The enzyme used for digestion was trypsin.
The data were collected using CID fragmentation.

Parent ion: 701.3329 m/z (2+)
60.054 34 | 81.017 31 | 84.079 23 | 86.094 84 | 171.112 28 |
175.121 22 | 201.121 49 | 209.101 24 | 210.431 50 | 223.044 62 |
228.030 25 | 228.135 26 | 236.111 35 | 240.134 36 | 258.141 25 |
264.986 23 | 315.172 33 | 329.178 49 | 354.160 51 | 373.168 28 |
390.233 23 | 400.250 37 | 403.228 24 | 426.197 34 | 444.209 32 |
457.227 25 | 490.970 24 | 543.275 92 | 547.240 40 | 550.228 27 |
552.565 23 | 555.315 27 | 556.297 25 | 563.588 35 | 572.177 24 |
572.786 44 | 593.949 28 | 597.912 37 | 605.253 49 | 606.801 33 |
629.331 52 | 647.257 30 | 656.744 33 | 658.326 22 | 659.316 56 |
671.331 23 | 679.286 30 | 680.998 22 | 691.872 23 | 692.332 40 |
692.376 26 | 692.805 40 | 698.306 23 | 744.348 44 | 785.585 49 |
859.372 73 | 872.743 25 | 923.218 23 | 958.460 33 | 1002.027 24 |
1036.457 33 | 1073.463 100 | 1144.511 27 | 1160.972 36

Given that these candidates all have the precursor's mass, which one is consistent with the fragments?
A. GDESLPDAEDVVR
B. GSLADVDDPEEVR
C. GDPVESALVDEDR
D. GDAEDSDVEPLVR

Option: B; peptide: GSLADVDDPEEVR.

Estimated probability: 99%
Peak annotations: 175.12 y1; 403.23 y3; 629.33 y5; 744.35 y6; 859.37 y7; 958.46 y8; 1073.46 y9; 1144.51 y10; 258.14 b3; 329.18 b4; 444.21 b5; 543.28 b6; 240.13 b3-H2O; 426.20 b5-H2O; 692.33 precursor-H2O^2; 692.81 precursor-NH3^2; 86.09 immonium L/I